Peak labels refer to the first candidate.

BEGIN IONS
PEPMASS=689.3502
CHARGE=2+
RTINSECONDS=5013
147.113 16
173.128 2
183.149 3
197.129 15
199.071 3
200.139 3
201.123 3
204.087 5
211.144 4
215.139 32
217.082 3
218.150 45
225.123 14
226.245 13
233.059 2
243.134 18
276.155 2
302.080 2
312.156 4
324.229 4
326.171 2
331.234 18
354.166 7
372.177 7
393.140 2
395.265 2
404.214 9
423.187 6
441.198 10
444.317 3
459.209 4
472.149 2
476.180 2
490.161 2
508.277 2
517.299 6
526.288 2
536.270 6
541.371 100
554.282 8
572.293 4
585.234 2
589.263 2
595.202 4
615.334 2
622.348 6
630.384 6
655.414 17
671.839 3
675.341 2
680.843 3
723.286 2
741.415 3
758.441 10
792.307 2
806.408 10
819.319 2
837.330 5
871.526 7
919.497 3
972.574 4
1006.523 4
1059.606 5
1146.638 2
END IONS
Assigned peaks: 147.113 (y1); 218.150 (y2); 331.234 (y3); 444.317 (y4); 541.371 (y5); 655.414 (y6); 806.408 (y7); 919.497 (y8); 1006.523 (y9); 243.134 (b2); 372.177 (b3); 459.209 (b4); 572.293 (b5); 723.286 (b6); 837.330 (b7); 200.139 (y2-18); 201.123 (y2-17); 225.123 (b2-18); 354.166 (b3-18); 441.198 (b4-18); 554.282 (b5-18); 819.319 (b7-18); 215.139 (a2); 680.843 (precursor-17^2); 183.149 (internal-PI-28); 199.071 (internal-ES-18); 211.144 (internal-PI); 217.082 (internal-ES); 324.229 (internal-PII); 395.265 (internal-PIIA); 476.180 (internal-IC[Trioxidation]NP)
Best candidate: ELESIC[Trioxidation]NPIIAK
ID confidence: 90%
Competing matches: none found

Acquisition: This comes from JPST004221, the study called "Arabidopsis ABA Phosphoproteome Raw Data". Sample species: Arabidopsis thaliana. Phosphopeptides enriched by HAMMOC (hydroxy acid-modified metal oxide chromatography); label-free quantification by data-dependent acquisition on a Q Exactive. Sample details: strain: Col-0; genotype: wild type; material: root; treatment: abscisic acid (ABA); dose: 50 µM; time: 0 min; extract: phosphopeptide enrichment (HAMMOC). Protease: trypsin. Acquisition details: instrument Q Exactive, fragmentation HCD.